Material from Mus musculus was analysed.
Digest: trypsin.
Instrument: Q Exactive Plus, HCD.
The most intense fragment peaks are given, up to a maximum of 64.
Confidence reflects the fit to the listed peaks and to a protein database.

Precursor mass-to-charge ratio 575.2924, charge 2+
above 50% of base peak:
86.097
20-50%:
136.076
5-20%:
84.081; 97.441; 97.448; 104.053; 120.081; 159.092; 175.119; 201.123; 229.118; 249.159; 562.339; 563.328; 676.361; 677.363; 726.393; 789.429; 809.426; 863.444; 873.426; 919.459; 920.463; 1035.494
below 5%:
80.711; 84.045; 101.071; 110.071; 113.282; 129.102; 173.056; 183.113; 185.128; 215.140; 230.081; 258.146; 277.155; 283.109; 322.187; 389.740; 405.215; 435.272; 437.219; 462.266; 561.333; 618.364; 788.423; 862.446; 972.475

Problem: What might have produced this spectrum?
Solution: LYM[+15.9949]YQLFR
How sure: 0.99

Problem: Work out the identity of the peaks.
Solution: 175.12 [y1], 322.19 [y2], 435.27 [y3], 563.33 [y4], 726.39 [y5], 873.43 [y6], 437.22 [y6^2+], 277.16 [b2], 809.43 [y6-64], 405.22 [y6-64^2+], 249.16 [a2], 84.05 [Q-17 immonium], 86.10 [L/I immonium], 101.07 [Q immonium], 104.05 [M immonium], 120.08 [F immonium], 136.08 [Y immonium]

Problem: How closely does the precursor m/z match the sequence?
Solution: m/z calculated: 575.2917. Resulting error: +1.2 ppm.

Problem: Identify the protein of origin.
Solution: Glycogen synthase kinase-3 beta (Gsk3b, Q9WV60), residues 160 to 167.

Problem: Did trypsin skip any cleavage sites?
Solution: No missed sites.